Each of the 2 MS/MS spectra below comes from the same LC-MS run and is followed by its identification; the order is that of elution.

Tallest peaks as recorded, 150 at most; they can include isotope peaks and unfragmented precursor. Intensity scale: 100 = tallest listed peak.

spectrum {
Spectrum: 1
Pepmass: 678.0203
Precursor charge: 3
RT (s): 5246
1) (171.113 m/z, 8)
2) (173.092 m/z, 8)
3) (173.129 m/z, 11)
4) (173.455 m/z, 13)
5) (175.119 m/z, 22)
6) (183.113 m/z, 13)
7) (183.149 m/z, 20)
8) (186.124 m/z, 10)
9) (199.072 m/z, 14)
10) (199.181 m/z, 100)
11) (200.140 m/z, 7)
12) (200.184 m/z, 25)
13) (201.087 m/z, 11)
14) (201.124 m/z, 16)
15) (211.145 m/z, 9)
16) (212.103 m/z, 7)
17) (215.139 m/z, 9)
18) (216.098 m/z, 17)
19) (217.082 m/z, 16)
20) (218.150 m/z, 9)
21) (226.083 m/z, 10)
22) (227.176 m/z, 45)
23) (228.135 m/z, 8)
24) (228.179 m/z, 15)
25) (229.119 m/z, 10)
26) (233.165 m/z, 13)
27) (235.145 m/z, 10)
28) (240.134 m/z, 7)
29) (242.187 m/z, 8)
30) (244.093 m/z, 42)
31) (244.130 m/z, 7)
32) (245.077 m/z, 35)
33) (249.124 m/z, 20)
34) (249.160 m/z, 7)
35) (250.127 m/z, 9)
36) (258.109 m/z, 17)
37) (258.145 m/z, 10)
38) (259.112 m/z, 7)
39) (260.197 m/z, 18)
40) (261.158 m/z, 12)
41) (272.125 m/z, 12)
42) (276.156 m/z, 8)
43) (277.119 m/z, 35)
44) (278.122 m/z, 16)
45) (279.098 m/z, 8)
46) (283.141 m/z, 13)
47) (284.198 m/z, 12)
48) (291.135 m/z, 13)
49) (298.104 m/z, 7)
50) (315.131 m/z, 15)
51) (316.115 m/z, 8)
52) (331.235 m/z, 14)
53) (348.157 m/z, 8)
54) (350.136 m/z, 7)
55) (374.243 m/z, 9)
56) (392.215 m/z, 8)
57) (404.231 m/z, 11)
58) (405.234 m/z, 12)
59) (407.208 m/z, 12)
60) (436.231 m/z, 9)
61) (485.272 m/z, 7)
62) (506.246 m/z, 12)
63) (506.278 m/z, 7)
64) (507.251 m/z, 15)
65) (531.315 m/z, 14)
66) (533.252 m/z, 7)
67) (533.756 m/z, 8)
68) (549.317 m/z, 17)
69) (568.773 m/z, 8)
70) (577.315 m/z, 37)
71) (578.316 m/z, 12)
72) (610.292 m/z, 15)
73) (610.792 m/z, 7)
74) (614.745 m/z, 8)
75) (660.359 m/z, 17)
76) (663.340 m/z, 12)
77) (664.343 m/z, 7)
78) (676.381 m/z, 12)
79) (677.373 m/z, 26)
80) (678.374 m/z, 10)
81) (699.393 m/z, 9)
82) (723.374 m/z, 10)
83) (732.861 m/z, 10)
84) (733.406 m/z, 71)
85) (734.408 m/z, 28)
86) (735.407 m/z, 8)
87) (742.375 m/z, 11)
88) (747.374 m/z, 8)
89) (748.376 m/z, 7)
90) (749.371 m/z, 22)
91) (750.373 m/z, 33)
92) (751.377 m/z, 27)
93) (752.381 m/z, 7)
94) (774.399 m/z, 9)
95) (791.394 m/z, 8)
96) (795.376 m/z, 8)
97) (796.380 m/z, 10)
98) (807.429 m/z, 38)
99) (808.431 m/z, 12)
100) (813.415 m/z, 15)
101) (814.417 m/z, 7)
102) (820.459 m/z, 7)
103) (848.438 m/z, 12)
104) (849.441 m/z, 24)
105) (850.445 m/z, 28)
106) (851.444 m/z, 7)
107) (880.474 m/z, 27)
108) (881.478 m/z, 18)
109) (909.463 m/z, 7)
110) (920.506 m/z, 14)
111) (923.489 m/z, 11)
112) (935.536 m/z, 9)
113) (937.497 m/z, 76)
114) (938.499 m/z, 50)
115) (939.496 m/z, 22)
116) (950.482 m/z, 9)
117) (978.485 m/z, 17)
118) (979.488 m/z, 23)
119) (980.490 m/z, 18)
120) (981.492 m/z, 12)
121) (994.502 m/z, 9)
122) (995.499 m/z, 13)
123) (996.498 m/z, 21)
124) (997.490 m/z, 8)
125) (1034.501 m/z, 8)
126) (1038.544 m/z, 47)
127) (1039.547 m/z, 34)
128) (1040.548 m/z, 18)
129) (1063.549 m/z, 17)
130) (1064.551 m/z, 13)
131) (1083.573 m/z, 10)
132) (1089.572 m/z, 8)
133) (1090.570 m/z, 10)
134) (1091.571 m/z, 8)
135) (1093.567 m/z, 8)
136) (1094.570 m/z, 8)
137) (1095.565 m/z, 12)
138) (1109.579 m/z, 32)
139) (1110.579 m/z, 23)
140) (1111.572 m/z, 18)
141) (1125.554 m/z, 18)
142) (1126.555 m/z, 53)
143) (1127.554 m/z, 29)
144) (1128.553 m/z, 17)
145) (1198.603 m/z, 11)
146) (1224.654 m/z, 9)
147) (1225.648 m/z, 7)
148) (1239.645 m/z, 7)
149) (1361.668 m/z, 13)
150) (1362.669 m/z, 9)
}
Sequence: KVAADGKYDYIFEAEALK with an M+1 precursor
Certainty: 0.90
Protein's organism: Fusobacterium nucleatum | Residues whose order the peaks leave open: K1-D5, G6-K7, A14-E15, L17-K18
Fragment assignments:
y_2	260.197
y_3	331.235
y_5	531.315
y_6	660.359
y_7	807.429
y_8	920.506
y_9	1083.573
y_10	1198.603
y_11	1361.668
b_5	485.272
y_2-H2O	242.187
b_2-NH3	211.145
y_7 iso1	808.431
y_11 iso1	1362.669

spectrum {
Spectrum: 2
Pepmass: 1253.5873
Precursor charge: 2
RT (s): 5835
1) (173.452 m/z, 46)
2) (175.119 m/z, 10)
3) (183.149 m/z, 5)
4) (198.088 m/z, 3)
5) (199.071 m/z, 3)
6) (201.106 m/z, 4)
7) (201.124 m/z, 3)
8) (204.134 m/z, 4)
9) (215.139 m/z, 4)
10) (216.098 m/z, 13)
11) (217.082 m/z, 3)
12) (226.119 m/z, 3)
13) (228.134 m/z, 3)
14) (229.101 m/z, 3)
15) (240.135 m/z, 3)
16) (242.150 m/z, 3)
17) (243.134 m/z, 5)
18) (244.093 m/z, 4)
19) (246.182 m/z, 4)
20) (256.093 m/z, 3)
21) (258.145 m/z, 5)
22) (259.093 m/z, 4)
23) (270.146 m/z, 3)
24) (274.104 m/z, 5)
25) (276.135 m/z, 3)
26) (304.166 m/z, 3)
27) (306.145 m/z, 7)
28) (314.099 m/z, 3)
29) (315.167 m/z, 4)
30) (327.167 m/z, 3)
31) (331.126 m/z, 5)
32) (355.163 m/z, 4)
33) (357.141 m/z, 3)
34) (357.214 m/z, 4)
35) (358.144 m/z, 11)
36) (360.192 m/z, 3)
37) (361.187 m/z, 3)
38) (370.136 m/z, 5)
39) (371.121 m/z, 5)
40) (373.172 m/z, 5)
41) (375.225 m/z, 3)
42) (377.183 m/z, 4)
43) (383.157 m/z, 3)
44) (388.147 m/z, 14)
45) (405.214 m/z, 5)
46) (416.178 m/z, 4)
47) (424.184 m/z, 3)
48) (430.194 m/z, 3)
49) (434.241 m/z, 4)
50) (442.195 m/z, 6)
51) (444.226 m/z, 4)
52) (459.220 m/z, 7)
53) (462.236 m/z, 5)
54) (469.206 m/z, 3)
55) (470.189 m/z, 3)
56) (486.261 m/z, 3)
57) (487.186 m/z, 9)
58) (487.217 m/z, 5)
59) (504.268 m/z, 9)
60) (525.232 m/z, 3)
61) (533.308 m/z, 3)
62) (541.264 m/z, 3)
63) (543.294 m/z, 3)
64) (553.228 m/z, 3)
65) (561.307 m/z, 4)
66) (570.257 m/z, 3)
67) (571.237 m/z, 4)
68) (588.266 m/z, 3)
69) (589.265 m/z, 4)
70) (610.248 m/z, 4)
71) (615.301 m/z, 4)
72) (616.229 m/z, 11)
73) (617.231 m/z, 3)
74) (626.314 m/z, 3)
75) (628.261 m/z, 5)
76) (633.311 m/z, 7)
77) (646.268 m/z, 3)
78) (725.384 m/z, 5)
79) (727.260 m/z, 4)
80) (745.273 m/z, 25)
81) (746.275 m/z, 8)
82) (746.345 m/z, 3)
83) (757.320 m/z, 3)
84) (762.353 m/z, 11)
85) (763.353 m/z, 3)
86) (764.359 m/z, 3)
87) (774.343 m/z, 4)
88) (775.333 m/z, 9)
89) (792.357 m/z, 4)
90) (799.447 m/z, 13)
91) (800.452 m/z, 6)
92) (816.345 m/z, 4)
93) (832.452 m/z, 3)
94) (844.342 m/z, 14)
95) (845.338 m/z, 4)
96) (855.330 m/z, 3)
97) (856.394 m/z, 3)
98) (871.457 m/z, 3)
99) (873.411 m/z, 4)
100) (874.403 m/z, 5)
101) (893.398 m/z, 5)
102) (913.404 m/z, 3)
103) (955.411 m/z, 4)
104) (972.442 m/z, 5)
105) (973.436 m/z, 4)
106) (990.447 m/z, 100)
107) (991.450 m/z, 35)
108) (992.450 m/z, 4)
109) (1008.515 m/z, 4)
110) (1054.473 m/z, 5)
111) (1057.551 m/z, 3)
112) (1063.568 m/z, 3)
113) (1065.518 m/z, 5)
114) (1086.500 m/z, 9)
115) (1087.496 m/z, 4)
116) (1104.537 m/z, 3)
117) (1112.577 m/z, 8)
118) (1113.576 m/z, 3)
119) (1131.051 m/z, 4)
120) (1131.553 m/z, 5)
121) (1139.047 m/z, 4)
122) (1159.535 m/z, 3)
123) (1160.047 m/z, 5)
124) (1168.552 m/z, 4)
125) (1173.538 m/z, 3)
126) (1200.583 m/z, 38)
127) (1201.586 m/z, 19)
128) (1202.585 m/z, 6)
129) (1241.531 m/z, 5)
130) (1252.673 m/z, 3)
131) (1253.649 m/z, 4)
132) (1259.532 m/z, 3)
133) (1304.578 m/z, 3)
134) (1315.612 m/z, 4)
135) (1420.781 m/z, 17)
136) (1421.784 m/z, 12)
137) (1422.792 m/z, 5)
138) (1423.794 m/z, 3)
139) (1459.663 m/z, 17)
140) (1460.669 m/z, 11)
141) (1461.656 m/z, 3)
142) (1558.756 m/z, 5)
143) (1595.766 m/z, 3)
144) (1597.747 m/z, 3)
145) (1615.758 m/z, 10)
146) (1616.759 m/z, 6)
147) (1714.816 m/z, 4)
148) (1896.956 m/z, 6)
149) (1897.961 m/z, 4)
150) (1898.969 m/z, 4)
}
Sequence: NTN[+0.9840]GVTGFVGVGSDPIPMEEEEVK
Certainty: 0.99
Protein's organism: Fusobacterium nucleatum | Residues whose order the peaks leave open: N1-T2, G7-F8, G10-V11, P15-I16, V23-K24
Fragment assignments:
y_2	246.182
y_3	375.225
y_4	504.268
y_5	633.311
y_6	762.353
y_7	893.398
y_8	990.447
y_10	1200.583
y_11	1315.612
y_13	1459.663
y_15	1615.758
y_16	1714.816
b_2	216.098
b_3	331.126
b_4	388.147
b_5	487.217
b_6	588.266
b_8	792.357
b_12	1104.537
y_3-H2O	357.214
y_4-H2O	486.261
y_5-H2O	615.301
y_8-H2O	972.442
y_9-NH3	1086.500
y_15-H2O	1597.747
b_2-H2O	198.088
b_2-NH3	199.071
b_3-NH3	314.099
b_4-H2O	370.136
b_4-NH3	371.121
b_5-H2O	469.206
b_5-NH3	470.189
b_6-H2O	570.257
b_6-NH3	571.237
b_7-NH3	628.261
b_8-H2O	774.343
b_8-NH3	775.333
b_9-H2O	873.411
b_9-NH3	874.403
b_17-H2O	1595.766
a_5	459.220
a_8	764.359
internal PM-CO	201.106
internal VT	201.124
internal TN[+0.9840]	217.082
internal PM	229.101
internal GVT-H2O	240.135
internal TN[+0.9840]G-H2O	256.093
internal GVT	258.145
internal EE	259.093
internal TN[+0.9840]G	274.104
internal GFV	304.166
internal TGF	306.145
internal GVTG	315.167
internal GSDP	357.141
internal PME	358.144
internal GFVG	361.187
internal TN[+0.9840]GV	373.172
internal VTGF	405.214
internal PMEE	487.186
internal PMEEE	616.229
internal PMEEEE	745.273
internal PMEEE iso1	617.231
internal PMEEEE iso1	746.275
y_6 iso1	763.353
y_8 iso1	991.450
y_8 iso2	992.450
y_9-NH3 iso1	1087.496
y_10 iso1	1201.586
y_10 iso2	1202.585
y_13 iso1	1460.669
y_15 iso1	1616.759

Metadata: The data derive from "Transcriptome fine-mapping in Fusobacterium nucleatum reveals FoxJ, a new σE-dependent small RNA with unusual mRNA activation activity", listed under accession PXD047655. Species: Fusobacterium nucleatum subsp. nucleatum ATCC 23726. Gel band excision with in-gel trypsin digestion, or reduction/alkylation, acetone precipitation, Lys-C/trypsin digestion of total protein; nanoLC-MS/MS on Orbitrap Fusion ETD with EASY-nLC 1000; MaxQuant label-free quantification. Conditions of this sample: strain: ATCC 23726; material: cells; genome: NZ_CP028109.1. Proteins were digested with trypsin. Fragmentation: HCD; instrument: Orbitrap Fusion.